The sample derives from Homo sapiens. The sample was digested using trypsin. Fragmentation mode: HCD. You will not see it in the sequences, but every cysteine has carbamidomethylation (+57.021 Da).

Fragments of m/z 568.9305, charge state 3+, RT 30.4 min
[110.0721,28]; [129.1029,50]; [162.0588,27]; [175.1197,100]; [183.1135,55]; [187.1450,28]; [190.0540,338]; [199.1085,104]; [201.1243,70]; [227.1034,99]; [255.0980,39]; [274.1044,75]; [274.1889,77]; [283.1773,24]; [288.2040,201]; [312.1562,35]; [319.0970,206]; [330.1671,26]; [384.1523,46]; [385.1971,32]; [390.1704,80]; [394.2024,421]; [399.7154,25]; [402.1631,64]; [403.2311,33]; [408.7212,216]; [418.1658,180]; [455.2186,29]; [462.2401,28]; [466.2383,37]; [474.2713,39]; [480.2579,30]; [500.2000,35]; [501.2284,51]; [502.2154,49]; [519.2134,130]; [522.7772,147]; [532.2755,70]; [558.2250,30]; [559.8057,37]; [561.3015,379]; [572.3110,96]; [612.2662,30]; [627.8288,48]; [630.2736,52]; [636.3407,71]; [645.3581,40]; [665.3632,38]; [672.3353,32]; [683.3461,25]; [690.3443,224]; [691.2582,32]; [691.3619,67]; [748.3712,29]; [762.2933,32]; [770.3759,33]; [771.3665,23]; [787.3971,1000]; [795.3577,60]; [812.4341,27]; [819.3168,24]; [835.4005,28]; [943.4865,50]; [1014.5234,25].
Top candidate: (+42.01)-M(+15.99)EVTGDAGVPESGEIR
Chance of being right: 99%
Modifications: acetylation on the N-terminus and oxidation on M1 | Theoretical neutral mass: 1703.7672 Da | Precursor error: +1.4 ppm | Cleavages seen: 13 of 15 | Source protein: DNA fragmentation factor subunit alpha (DFFA, O00273) | Location: 1-16 | Taxon: Homo sapiens | Stretches of unproven order: G5-D6, G13-E14
Annotation: 175.1197 -> y1, 288.2040 -> y2, 474.2713 -> y4, 561.3015 -> y5, 690.3443 -> y6, 787.3971 -> y7, 394.2024 -> y7^2, 943.4865 -> y9, 1014.5234 -> y10, 190.0540 -> b1, 319.0970 -> b2, 418.1658 -> b3, 519.2134 -> b4, 691.2582 -> b6, 762.2933 -> b7, 819.3168 -> b8, 672.3353 -> y6-H2O, 770.3759 -> y7-NH3, 385.1971 -> y7-H2O^2, 255.0980 -> b2-CH4SO, 455.2186 -> b4-CH4SO, 558.2250 -> b5-H2O, 162.0588 -> a1, 390.1704 -> a3, 183.1135 -> internal VT-H2O, 199.1085 -> internal PE-CO, 201.1243 -> internal VT, 227.1034 -> internal PE, 274.1044 -> internal TGD, 312.1562 -> internal EVT-H2O, 330.1671 -> internal EVT, 500.2000 -> internal PESGE